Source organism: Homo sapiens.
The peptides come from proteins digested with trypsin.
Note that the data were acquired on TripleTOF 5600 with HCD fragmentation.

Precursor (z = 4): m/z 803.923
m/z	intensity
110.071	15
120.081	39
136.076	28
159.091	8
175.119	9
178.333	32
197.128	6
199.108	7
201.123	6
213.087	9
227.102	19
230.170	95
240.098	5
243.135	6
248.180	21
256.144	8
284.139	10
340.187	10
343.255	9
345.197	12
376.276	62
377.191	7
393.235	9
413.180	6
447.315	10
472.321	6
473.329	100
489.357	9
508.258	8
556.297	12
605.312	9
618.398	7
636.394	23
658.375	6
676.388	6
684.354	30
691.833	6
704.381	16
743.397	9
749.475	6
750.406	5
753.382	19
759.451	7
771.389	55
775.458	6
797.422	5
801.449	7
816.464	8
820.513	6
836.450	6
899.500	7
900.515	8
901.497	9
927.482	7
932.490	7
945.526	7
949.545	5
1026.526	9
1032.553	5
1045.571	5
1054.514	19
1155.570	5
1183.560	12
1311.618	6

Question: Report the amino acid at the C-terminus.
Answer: Lysine [K].

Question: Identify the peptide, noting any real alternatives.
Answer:
1. [TMT6plex]-YYQSPWEQAISNDPELLEALYPK[TMT6plex]: 99%

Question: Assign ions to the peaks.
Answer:
ion	m/z
imm. Y	136.076
imm. W	159.091
internal PE-CO	199.108
internal IS	201.123
internal DP	213.087
internal PE	227.102
intact tag	230.170
internal EL	243.135
internal PW-CO	256.144
internal PW	284.139
internal PEL	340.187
y1	376.276
b1	393.235
internal PWE	413.180
y2	473.329
b2	556.297
y3	636.394
b3	684.354
a4	743.397
y4	749.475
y11-NH3++	750.406
b4-H2O	753.382
b4	771.389
y5	820.513
a6	1026.526
b6	1054.514
a7	1155.570
b7	1183.560
b8	1311.618

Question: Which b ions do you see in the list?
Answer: b1, b2, b3, b4, b6, b7 and b8.

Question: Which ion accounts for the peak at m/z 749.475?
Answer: The peak at m/z 749.475 is the ion y4, which here means the last 4 residues (LYPK), charge 1+.

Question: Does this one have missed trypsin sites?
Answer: No.

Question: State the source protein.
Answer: Myozenin-2 (MYOZ2, Q9NPC6), residues 147 to 169.